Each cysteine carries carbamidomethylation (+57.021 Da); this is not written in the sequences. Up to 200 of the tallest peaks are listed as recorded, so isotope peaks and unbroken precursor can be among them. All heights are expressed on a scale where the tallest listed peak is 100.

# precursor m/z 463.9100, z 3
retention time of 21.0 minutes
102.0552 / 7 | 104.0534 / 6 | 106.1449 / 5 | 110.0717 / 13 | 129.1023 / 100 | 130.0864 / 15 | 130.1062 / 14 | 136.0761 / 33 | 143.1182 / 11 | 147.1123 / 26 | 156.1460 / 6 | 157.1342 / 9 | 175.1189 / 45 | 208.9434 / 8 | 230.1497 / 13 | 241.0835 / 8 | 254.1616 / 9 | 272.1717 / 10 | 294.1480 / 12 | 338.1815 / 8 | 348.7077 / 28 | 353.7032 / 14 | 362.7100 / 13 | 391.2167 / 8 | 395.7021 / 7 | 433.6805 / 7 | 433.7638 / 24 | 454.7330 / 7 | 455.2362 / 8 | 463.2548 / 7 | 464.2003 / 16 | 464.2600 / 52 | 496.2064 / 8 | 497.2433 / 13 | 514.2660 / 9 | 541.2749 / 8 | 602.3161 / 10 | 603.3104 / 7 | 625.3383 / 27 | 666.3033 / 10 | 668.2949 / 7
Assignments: 104.0534 -> immonium M; 129.1023 -> y1-H2O; 130.0864 -> y1-NH3; 130.1062 -> y1-H2O 13C; 147.1123 -> y1; 230.1497 -> y2-CH4SO; 254.1616 -> b2; 294.1480 -> y2; 353.7032 -> b6-H2O(2+); 362.7100 -> b6(2+); 496.2064 -> y4; 497.2433 -> b4; 602.3161 -> y6-CH4SO; 625.3383 -> b5; 666.3033 -> y6
Candidate sequences:
- RPQDKVAVSDM(+15.99)K, probability 99%
Modifications: oxidation on M11 | Theoretical neutral mass: 1388.7082 Da | Precursor error: -0.0 ppm | Share of listed intensity explained: 45% | Protein match: Cytoplasmic aconitate hydratase (ACO1, P21399) | Residues: 375-386 | Taxon: Homo sapiens | Neutral mass: 1388.708 Da | Stretches of unproven order: R1-P2, Q3-D4, A7-V8, S9-D10

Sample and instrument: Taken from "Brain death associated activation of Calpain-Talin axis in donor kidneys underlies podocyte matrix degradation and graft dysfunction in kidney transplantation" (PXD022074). The sample comes from Homo sapiens. Sample conditions: run type: fraction series; material: kidney cortex biopsy, pooled; fraction: gel slice 08. The protease used was trypsin. Measurements were performed with Q Exactive HF as the instrument.